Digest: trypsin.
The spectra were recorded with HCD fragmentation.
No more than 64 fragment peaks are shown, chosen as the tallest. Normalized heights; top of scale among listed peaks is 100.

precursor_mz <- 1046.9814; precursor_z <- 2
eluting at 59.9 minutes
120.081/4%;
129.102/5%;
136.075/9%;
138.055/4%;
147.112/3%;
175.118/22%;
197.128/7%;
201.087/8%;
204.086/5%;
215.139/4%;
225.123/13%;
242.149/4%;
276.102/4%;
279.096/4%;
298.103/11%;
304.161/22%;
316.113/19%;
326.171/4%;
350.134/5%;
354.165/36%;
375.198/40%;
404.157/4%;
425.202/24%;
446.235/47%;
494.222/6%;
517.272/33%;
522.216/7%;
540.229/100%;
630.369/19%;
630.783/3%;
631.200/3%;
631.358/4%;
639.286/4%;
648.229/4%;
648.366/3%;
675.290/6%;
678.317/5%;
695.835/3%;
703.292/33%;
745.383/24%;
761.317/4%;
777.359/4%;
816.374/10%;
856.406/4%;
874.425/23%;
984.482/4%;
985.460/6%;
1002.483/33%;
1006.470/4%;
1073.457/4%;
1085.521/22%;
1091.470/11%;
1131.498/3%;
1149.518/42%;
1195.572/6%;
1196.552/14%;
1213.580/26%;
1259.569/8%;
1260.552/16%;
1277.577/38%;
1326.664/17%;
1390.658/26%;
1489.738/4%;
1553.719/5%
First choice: (pyro)-QLEADYLQM(ox)QEDLAAAER
Certainty: near certain
Mods: cyclisation to pyroglutamate on the N-terminus and oxidation on M9; Molecular formula: C88H137N23O34S; Calculated mass: 2091.9419 Da; Measured neutral mass: 2091.948 Da
Peak labels:
136.075: Y immonium
175.118: y1
197.128: a2
201.087: internal EA
225.123: b2
242.149: internal LQ
276.102: internal QM(ox)
279.096: internal DY
298.103: internal EAD-H2O
304.161: y2
316.113: internal EAD
326.171: a3
350.134: internal ADY
354.165: b3
375.198: y3
404.157: internal QM(ox)Q
425.202: b4
446.235: y4
517.272: y5
522.216: b5-H2O
540.229: b5
630.783: y11-NH3^2
639.286: y11^2
695.835: y12^2
703.292: b6
745.383: y7
777.359: y13^2
816.374: b7
874.425: y8
985.460: y9-NH3
1002.483: y9
1073.457: b9-H2O
1085.521: y10-CH4SO
1091.470: b9
1131.498: y10-H2O
1149.518: y10
1213.580: y11-CH4SO
1259.569: y11-H2O
1260.552: y11-NH3
1277.577: y11
1326.664: y12-CH4SO
1390.658: y12
1553.719: y13